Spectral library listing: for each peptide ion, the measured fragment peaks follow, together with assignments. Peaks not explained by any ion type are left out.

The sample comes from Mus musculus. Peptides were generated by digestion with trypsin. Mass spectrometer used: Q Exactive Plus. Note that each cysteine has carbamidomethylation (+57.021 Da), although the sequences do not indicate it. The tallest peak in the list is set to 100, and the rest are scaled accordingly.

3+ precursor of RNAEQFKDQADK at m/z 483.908
101.071 21 imm(Q)
102.055 13 imm(E)
120.081 47 imm(F)
129.102 100 y1-H2O+
130.086 37 y1-NH3+
147.113 37 y1+
244.092 15 int. DQ
244.128 6 y2-H2O+
262.139 19 y2+
271.152 6 b2+
314.193 7 a3+
315.130 10 int. NAE
333.177 10 y3+
342.188 24 b3+
426.212 6 y7++
444.206 11 y4-NH3+
461.235 12 y4+
471.230 54 b4+
478.234 13 precursor-NH3+++
481.240 6 y8-H2O++
481.734 6 y8-NH3++
486.237 10 b8-H2O++
495.244 25 b8++
558.251 7 y5-H2O+
559.276 8 b9++
571.295 8 a5+
576.261 39 y5+
599.289 51 b5+
643.795 5 b11-NH3++
652.302 15 b11++
704.358 22 y6+
718.362 29 a6+
729.332 9 b6-NH3+
746.356 37 b6+
851.426 14 y7+
Chance of being right: 0.99